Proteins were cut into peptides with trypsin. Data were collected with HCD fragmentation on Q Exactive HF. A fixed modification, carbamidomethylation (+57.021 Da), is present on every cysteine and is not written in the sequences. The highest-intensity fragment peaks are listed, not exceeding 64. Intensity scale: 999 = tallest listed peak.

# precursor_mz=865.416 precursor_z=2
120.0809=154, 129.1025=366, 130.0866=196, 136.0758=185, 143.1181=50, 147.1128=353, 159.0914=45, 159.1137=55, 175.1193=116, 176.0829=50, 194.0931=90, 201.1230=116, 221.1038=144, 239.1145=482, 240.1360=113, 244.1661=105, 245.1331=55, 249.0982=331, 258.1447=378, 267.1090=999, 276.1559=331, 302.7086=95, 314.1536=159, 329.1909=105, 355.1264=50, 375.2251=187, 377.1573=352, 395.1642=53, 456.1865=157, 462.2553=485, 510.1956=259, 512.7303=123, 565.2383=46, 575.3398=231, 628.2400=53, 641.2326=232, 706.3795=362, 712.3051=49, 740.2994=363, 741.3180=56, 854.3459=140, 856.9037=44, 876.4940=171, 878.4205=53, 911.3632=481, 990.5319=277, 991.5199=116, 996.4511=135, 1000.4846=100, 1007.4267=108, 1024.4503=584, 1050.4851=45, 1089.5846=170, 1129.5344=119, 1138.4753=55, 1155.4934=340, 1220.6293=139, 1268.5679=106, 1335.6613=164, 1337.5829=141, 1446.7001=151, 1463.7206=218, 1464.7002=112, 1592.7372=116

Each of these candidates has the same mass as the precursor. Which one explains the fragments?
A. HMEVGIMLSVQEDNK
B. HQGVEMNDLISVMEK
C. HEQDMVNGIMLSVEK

Chosen: C (HEQDMVNGIMLSVEK). b and y ions matched: 2 for A, 9 for B and 25 for C.

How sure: 99%
Interpreted peaks:
267.11: b2
1024.45: b9
462.26: y4
239.11: a2
911.36: b8
258.14: y2-H2O
129.10: y1-H2O
740.30: b6
706.38: y6
147.11: y1
377.16: b3-H2O
1155.49: b10
249.10: b2-H2O
276.16: y2
990.53: y9
510.20: b4
641.23: b5
575.34: y5
1463.72: y13
130.09: y1-NH3
375.23: y3
876.49: y8
1089.58: y10
1335.66: y12
456.19: b8^2
1446.70: y13-NH3
1337.58: b12-H2O
854.35: b7
1220.63: y11
996.45: a9
512.73: b9^2
201.12: int. LS
1592.74: y14
1007.43: b9-NH3
1268.57: b11
1138.48: b10-NH3
245.13: int. IM
395.16: b3
712.31: a6
856.90: p-NH3^2